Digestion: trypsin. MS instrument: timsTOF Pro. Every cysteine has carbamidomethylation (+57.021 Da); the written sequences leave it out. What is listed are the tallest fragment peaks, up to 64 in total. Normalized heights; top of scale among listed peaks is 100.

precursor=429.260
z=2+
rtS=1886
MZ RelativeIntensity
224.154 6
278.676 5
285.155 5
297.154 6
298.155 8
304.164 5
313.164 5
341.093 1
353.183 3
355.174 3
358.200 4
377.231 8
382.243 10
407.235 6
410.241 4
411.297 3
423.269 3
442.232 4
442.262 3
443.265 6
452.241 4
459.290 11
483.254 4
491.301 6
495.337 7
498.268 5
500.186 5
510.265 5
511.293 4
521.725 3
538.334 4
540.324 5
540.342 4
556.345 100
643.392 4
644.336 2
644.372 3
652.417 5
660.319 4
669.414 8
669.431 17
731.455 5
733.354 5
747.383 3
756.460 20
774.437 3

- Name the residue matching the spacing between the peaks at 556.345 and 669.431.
  For a gap of 113.086, the match is leucine or isoleucine (L/I), with residue mass 113.084.

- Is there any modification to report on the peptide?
  The answer is no.

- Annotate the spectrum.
  y5 556.345, y7 756.460, y6 669.431, y4 459.290, internal-PQA 297.154, y5++ 278.676, internal-LPQA 410.241, y4-NH3 442.262

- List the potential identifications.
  {"TSLPQALK": "secure"}

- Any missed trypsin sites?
  None present.